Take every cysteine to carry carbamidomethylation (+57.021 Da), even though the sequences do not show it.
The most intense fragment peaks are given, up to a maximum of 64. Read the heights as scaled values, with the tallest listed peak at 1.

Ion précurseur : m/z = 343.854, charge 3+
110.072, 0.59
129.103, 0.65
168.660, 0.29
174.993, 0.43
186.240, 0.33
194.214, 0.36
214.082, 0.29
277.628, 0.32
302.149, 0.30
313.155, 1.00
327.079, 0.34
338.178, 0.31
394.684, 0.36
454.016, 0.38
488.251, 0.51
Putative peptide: KLYHESPR
Posterior probability: 90%
PTMs: none
Formula: C46H72N14O13
Calculated monoisotopic mass: 1028.5403 Da
Bond coverage: 3 of 7
Peaks accounted for:
110.072, 0.59 [imm(H)]
129.103, 0.65 [none]
168.660, 0.29 [none]
174.993, 0.43 [none]
186.240, 0.33 [none]
194.214, 0.36 [none]
214.082, 0.29 [none]
277.628, 0.32 [none]
302.149, 0.30 [none]
313.155, 1.00 [y5++]
327.079, 0.34 [none]
338.178, 0.31 [precursor-NH3+++]
394.684, 0.36 [y6++]
454.016, 0.38 [none]
488.251, 0.51 [y4+]

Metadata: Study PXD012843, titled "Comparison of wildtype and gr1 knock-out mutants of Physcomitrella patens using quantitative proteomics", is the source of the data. organism=Physcomitrium patens. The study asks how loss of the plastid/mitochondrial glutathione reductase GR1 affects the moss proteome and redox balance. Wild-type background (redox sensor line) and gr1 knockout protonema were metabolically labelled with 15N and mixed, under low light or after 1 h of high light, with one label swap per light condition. Recorded for this sample: material: protonema; treatment: high light; time: 1 h; mixed genotypes: wild type background (plastid roGFP2 sensor line) and gr1 knockout. Digest: trypsin. Mass spectrometer Q Exactive, fragmentation HCD.